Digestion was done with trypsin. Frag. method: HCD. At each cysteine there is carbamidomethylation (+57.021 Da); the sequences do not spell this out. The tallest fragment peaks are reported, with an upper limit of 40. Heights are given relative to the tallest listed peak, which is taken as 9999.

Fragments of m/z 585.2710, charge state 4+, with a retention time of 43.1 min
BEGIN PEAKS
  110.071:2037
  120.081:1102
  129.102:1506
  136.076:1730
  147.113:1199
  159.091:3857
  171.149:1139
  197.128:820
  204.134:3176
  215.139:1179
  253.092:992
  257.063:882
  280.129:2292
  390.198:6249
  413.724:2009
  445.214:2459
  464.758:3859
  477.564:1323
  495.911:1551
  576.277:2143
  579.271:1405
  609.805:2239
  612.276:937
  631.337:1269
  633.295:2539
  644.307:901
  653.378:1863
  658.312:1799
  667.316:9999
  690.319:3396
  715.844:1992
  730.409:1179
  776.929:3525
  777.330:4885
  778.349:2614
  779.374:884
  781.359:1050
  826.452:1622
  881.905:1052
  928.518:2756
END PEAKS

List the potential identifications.
[Gln->pyro-Glu]-QLSYHKNNLHDPMSGGWGEGK
Confidence in the match: secure, 99%

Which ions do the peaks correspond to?
667.316 is b11^2+, 390.198 is y4, 159.091 is Imm-W, 690.319 is y7, 204.134 is y2, 633.295 is y6, 445.214 is b11^3+, 280.129 is y5-NH3^2+, 609.805 is b10^2+, 576.277 is y5, 110.071 is Imm-H, 715.844 is b12^2+, 658.312 is b11-H2O^2+, 136.076 is Imm-Y, 129.102 is y1-H2O, 477.564 is b12^3+, 147.113 is y1, 881.905 is b16^2+, 781.359 is b13^2+, 253.092 is internal-HD, 612.276 is b5, 197.128 is a2